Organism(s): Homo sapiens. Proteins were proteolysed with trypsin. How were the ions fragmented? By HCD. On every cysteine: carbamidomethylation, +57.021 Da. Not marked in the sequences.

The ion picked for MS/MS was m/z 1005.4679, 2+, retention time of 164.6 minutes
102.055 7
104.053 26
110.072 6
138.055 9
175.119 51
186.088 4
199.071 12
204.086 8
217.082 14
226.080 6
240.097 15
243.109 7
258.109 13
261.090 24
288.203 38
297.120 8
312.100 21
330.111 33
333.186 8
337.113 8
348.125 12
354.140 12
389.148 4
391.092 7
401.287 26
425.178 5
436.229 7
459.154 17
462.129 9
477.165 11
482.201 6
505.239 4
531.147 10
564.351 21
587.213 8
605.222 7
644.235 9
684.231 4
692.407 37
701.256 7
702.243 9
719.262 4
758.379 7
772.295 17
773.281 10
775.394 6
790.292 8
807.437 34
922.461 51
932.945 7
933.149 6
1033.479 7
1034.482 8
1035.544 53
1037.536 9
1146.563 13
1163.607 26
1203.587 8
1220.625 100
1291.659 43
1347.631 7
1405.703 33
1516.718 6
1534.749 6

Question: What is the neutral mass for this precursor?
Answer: Neutral mass = 2 × (m/z − 1.00728) = 2008.921 Da.

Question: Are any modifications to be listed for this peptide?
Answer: No modifications to list.

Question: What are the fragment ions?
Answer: y1 at 175.119 | y2 at 288.203 | y3 at 401.287 | y4 at 564.351 | y5 at 692.407 | y6 at 807.437 | y7 at 922.461 | y8 at 1035.544 | y9 at 1163.607 | y10 at 1220.625 | y11 at 1291.659 | y12 at 1405.703 | b2 at 217.082 | b3 at 348.125 | b4 at 477.165 | b5 at 605.222 | b6 at 719.262 | y10-17 at 1203.587 | y13-18^2 at 758.379 | b2-18 at 199.071 | b3-18 at 330.111 | b4-18 at 459.154 | b5-18 at 587.213 | b6-18 at 701.256 | b6-17 at 702.243 | b7-18 at 772.295 | b7-17 at 773.281 | a1 at 102.055 | internal NA at 186.088 | internal EQ-18 at 240.097 | internal QN at 243.109 | internal EQ at 258.109 | internal ME at 261.090 | internal MEQ at 389.148 | immonium M at 104.053

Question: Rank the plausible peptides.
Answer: ESMEQNAGQLDDQYIIR
Estimated probability: 0.99